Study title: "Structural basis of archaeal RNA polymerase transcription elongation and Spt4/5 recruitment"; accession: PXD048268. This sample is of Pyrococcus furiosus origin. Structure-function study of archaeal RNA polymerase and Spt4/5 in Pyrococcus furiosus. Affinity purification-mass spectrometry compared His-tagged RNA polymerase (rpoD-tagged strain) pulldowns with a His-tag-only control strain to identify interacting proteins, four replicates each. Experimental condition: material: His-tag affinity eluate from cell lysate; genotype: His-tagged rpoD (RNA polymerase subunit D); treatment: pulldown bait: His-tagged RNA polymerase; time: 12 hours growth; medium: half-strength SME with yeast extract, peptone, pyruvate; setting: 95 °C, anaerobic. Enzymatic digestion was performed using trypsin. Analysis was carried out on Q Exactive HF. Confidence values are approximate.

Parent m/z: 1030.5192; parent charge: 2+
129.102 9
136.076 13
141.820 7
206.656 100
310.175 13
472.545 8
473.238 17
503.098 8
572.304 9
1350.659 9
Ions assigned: {"129.102": "y1-18", "136.076": "immonium Y", "310.175": "y2", "473.238": "y3", "572.304": "y4"}
Possible peptides:
- KTM(+15.99)VLAVVDEDGDVVYYK (confidence 60%)